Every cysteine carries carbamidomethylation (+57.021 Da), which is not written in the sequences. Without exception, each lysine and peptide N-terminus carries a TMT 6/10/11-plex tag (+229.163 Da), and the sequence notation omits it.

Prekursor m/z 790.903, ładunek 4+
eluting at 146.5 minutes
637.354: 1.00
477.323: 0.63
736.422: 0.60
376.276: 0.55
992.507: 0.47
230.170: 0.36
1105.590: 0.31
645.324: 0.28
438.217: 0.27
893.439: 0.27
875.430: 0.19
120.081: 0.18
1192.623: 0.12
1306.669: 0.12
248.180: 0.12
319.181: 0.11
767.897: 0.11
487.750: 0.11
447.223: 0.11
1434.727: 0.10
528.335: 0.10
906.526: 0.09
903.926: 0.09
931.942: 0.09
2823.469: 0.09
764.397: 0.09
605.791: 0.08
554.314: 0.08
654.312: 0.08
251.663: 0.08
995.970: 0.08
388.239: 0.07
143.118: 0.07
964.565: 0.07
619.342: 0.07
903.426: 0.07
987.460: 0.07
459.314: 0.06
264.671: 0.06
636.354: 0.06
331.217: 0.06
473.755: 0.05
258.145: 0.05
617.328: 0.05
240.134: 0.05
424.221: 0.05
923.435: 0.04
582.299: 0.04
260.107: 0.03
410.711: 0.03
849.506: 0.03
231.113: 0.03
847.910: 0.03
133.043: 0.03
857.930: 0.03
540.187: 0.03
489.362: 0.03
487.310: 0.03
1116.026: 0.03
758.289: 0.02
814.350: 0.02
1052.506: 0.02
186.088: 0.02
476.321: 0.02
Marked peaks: 637.35 is y3+ | 477.32 is y2+ | 736.42 is y4+ | 376.28 is y1+ | 992.51 is b7+ | 230.17 is whole tag | 1105.59 is b8+ | 645.32 is b4+ | 893.44 is b6+ | 875.43 is b6-H2O+ | 120.08 is F immonium | 1192.62 is b9+ | 1306.67 is b10+ | 319.18 is y3++ | 1434.73 is b11+ | 906.53 is y6+ | 388.24 is b2+ | 619.34 is y3-H2O+ | 459.31 is y2-H2O+ | 331.22 is b1+ | 258.15 is internal LSG | 617.33 is a4+ | 240.13 is internal LSG-H2O | 260.11 is internal VC | 849.51 is y5+ | 133.04 is C(cam) immonium | 186.09 is internal QG
Call: TGPCFTVISNQM(ox)CQGQLSGIVCTK
How sure: 90%
Monoisotopic mass: 3159.5591 Da
Matched intensity: 71%
Backbone bonds with an ion: 15 of 23
Protein match: Fibrillin-1 (FBN1, P35555)
Protein positions: 183-206
Neutral mass: 3159.583 Da
Order not shown by the fragments: P3-C4, F5-T6, M12-S18

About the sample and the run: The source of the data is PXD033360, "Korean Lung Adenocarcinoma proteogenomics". Sample from Homo sapiens. Sample conditions: material: lung tissue; clinical group: never-smoker lung adenocarcinoma without EGFR or ALK alteration; extract: tryptic peptides, high-pH reversed-phase fraction, global proteome; fraction: 18. The sample was digested using trypsin. Recorded with HCD fragmentation (instrument: Q Exactive).